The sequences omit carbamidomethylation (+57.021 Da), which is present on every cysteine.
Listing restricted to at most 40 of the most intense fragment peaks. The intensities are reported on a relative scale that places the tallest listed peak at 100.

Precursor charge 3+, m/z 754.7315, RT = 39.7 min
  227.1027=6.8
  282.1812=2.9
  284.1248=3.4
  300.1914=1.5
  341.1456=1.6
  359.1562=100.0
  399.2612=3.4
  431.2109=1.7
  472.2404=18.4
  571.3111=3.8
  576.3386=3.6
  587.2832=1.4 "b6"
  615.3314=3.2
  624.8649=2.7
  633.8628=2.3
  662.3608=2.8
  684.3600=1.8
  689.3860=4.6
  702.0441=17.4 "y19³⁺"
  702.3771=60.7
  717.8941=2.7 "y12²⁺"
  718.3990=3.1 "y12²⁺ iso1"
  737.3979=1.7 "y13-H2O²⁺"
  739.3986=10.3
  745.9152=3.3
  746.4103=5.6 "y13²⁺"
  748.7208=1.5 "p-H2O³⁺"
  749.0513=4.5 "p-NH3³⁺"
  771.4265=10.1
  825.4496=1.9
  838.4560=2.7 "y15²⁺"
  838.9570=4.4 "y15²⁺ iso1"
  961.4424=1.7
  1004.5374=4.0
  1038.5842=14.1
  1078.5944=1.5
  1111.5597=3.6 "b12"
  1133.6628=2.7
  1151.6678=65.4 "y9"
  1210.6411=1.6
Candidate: ASPPSFPSGSPVLRLSPCLHR
Probability correct: 60%

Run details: Experimental condition: run type: standard. Fragmentation by HCD. Material: synthetic peptides.